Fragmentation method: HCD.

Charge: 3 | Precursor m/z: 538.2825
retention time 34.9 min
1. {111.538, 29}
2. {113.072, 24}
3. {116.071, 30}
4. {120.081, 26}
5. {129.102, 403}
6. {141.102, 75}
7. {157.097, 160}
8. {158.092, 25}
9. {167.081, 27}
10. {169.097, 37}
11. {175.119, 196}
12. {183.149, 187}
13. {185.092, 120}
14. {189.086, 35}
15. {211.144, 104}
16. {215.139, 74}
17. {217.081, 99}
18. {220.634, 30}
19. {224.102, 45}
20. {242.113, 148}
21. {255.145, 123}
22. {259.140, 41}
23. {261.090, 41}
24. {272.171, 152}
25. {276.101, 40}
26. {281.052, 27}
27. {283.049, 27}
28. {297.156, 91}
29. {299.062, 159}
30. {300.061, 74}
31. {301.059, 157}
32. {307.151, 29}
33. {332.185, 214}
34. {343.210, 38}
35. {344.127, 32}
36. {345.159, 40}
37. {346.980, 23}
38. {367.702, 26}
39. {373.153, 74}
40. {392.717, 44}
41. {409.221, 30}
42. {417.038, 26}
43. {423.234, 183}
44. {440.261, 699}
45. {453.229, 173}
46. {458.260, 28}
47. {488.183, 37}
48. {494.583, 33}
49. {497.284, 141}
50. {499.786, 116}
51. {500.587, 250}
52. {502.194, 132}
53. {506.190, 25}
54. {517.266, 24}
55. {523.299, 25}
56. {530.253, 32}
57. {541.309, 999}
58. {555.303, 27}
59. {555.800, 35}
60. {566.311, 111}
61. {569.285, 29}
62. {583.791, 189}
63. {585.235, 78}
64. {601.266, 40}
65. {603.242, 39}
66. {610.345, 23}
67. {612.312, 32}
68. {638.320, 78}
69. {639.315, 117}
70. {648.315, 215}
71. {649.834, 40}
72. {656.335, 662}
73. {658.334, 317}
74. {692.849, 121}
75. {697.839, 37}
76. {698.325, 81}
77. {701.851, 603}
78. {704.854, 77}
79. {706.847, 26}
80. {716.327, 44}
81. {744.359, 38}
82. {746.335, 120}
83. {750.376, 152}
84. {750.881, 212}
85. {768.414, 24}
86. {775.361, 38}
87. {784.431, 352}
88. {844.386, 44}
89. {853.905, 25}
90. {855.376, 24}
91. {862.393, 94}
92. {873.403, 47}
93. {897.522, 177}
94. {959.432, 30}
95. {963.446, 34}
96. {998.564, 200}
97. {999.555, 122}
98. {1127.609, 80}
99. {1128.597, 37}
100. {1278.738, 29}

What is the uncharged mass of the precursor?
(m/z − 1.00728) × 3 = 1611.826 Da.

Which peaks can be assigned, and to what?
{"int(PA-CO)": 141.102, "int(PS-CO)": 157.097, "y1-NH3": 158.092, "int(PS-H2O)": 167.081, "int(PA)": 169.097, "y1": 175.119, "a2": 183.149, "int(PS)": 185.092, "int(N(+0.98)T-CO)": 189.086, "b2": 211.144, "int(TL)": 215.139, "int(N(+0.98)T)": 217.081, "y4++": 220.634, "int(PSG-H2O)": 224.102, "int(PSG)": 242.113, "y2-NH3": 255.145, "int(ME)": 261.090, "y2": 272.171, "int(SGM)": 276.101, "y3": 343.210, "int(PSGM)": 373.153, "y7++": 392.717, "y4-NH3": 423.234, "y4": 440.261, "int(TLKN(+0.98))": 458.260, "y9++": 499.786, "y14+++": 500.587, "int(PSGME)": 502.194, "y5-H2O": 523.299, "y5": 541.309, "y10-H2O++": 555.303, "y10-NH3++": 555.800, "int(PSGMET)": 603.242, "y6-H2O": 638.320, "y6-NH3": 639.315, "y6": 656.335, "y12++": 658.334, "y13-H2O++": 692.849, "b7-H2O": 698.325, "y13++": 701.851, "b7": 716.327, "y14++": 750.376, "y14++ iso1": 750.881, "y7": 784.431, "y8": 897.522, "y9": 998.564, "y10": 1127.609}

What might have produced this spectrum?
IPSGMETLKN(+0.98)TPAPR
Match confidence: 99%
Other contenders: -